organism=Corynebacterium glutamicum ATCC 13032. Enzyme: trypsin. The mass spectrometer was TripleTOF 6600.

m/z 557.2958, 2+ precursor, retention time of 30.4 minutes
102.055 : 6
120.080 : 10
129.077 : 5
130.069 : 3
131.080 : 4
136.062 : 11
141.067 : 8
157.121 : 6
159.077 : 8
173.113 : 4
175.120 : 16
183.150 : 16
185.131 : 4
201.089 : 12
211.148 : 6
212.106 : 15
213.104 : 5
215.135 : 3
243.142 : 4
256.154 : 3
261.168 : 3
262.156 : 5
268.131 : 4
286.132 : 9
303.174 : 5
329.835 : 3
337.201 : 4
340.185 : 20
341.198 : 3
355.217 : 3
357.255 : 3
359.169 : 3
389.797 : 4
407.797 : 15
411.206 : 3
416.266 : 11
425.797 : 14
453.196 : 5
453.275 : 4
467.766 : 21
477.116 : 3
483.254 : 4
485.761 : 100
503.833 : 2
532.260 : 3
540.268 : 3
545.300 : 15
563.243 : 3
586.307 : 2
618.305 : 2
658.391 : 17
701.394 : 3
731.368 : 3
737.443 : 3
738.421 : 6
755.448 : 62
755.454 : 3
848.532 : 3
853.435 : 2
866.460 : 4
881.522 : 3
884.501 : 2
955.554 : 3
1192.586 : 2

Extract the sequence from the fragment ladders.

The precursor appears at m/z 557.2958 with charge 2+; its neutral mass is 1112.577 Da.

Reading the y ions from the C-terminus, with water plus a proton (19.018) as the start:
y1 175.120: +156.102 = R
y2 303.174: +128.054 = Q
y3 416.266: +113.092 = L/I
y4 545.300: +129.034 = E
y5 658.391: +113.091 = L/I
y6 755.448: +97.057 = P
y7 884.501: +129.053 = E
Beyond the last y ion, up to the whole peptide (MH+): 229.08 = a gap that could be D + N

Combined: {229.08}EPLELQR. These steps give only the mass of each gap. Any L could be I.

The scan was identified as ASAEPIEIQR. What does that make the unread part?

- ASA: calculated 229.106, observed 229.08
The peptide's calculated mass is 1112.583 Da.

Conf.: confident, 99%
Peak identities:
  102.055 imm E
  131.080 a2
  141.067 b2-H2O
  159.077 b2
  175.120 y1
  212.106 b3-H2O
  303.174 y2
  416.266 y3
  453.275 internal PIEI
  545.300 y4
  658.391 y5
  737.443 y6-H2O
  738.421 y6-NH3
  755.448 y6
  866.460 y7-H2O
  884.501 y7